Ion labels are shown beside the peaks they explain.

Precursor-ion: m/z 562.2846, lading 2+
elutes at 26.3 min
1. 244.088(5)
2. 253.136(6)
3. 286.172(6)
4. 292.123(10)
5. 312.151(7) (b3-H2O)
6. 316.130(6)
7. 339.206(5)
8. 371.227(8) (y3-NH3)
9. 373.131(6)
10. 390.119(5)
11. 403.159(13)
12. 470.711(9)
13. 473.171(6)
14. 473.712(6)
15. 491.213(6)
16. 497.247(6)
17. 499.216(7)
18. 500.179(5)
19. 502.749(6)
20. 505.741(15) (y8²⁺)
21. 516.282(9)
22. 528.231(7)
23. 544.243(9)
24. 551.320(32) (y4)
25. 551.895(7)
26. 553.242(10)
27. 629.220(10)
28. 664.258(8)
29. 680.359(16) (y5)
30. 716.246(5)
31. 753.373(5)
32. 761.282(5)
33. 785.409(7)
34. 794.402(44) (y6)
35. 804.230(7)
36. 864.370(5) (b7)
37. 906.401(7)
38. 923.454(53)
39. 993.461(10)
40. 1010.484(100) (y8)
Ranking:
* LSENEYQIK (confidence 0.99)
Elemental formula: C49H78N12O18
Error: -0.9 ppm
Bond coverage: 5 of 8
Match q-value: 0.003
Organism: Flavobacterium johnsoniae

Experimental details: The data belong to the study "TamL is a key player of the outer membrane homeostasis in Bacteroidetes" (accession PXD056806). Source species: Flavobacterium johnsoniae. Conditions of this sample: medium: CYE medium. Protein cleavage by trypsin. Measurements were performed with timsTOF Pro as the instrument.